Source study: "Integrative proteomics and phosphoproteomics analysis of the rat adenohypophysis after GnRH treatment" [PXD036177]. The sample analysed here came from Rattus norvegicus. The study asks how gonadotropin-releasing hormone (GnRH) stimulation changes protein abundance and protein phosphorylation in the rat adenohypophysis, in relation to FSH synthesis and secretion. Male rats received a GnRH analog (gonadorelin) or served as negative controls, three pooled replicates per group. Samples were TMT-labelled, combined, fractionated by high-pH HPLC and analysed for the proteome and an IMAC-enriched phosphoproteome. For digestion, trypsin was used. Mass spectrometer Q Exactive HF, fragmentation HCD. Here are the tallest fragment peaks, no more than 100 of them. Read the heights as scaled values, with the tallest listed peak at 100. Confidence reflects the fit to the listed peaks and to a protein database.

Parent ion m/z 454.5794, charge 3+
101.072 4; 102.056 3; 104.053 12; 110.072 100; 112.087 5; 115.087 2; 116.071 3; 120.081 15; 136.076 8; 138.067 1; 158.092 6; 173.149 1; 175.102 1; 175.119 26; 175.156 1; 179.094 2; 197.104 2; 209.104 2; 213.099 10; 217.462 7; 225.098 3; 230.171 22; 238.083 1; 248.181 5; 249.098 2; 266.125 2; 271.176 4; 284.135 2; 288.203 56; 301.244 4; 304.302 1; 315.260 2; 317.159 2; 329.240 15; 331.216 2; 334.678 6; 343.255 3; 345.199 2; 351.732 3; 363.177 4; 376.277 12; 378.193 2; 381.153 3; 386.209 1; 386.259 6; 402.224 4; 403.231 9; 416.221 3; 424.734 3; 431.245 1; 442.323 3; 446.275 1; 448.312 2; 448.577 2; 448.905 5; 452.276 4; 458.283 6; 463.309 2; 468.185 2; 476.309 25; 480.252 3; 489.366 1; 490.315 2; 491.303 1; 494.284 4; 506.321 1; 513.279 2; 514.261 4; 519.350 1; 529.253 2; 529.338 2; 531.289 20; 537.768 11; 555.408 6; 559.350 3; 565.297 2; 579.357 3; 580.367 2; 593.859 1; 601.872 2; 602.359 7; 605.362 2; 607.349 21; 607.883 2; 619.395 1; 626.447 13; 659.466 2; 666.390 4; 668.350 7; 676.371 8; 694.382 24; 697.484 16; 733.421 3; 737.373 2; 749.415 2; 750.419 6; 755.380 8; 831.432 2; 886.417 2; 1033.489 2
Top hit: [TMT6plex]-VFMSHQDLR (confidence 99%)
Formula: C57[13C]4H97N16[15N]O16S
Calculated monoisotopic mass: 1360.7124 Da
Error: +2.9 ppm
Share of listed intensity explained: 69%
Bonds covered: 8 of 8
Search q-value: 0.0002
Residues the ladder does not order: none
Peak labels: y1 175.119, y2 288.203, y3 403.231, y4 531.289, y5 668.350, y5^2 334.678, y6 755.380, y6^2 378.193, y7 886.417, y8 1033.489, b1 329.240, b2 476.309, b3 607.349, b4 694.382, b5 831.432, b5^2 416.221, b6^2 480.252, b7^2 537.768, y1-NH3 158.092, y2-NH3 271.176, y4-H2O 513.279, y4-NH3 514.261, y6-H2O 737.373, b4-H2O 676.371, b7-NH3^2 529.253, a1 301.244, a2 448.312, a3 579.357, a4 666.390, precursor-H2O^3 448.577, precursor-NH3^3 448.905, int SH-CO 197.104, int SH 225.098, int HQ 266.125, int HQD 381.153, int SHQD 468.185, immonium Q 101.072, immonium M 104.053, immonium H 110.072, immonium R-NH3 112.087, immonium F 120.081, intact tag 230.171